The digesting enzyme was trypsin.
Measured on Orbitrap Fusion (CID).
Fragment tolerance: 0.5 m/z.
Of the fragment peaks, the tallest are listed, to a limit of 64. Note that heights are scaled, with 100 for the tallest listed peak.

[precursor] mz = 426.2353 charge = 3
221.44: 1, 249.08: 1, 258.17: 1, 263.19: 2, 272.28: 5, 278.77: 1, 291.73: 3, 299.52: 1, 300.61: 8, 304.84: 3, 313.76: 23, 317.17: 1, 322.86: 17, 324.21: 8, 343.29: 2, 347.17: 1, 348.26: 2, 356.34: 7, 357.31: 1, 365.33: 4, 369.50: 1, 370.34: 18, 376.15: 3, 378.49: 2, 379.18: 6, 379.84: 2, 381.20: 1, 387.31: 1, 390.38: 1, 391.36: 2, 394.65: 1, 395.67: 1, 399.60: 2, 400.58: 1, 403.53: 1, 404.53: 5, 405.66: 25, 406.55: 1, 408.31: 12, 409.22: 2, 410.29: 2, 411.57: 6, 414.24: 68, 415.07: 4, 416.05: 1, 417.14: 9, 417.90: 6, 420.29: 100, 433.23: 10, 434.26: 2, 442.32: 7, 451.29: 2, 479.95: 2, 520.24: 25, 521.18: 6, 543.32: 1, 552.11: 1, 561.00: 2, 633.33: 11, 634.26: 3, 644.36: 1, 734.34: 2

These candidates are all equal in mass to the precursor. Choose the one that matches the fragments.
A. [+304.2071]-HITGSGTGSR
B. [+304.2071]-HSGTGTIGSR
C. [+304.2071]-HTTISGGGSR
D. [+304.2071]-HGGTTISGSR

The answer is C, [+304.2071]-HTTISGGGSR. The b and y ions that match come to 8 for A, 5 for B, 17 for C and 8 for D.

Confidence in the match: 0.99
Marked peaks: 376.15: y(4) | 433.23: y(5) | 520.24: y(6) | 633.33: y(7) | 272.28: b(2) 2+ | 322.86: b(3) 2+ | 379.18: b(4) 2+ | 370.34: b(4)-H2O 2+ | 414.24: a(1) | 420.29: precursor-H2O 3+ | 434.26: y(5) M+1 | 521.18: y(6) M+1 | 634.26: y(7) M+1